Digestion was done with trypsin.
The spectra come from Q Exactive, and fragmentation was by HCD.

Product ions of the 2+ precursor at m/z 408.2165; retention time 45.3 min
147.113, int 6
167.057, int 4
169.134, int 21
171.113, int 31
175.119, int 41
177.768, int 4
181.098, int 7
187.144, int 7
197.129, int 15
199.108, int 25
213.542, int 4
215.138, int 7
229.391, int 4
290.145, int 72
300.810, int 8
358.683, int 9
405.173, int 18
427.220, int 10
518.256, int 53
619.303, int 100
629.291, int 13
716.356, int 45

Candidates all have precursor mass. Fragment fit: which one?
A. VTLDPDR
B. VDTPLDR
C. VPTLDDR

C
The b and y ion matches total 4 for A, 4 for B and 8 for C.

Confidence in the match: 0.99
Annotated peaks: 619.303 -> y5; 290.145 -> y2; 518.256 -> y4; 716.356 -> y6; 175.119 -> y1; 171.113 -> internal PT-CO; 199.108 -> internal PT; 169.134 -> a2; 405.173 -> y3; 197.129 -> b2; 427.220 -> internal PTLD; 358.683 -> y6²⁺; 187.144 -> internal TL-CO; 181.098 -> internal PT-H2O; 215.138 -> internal TL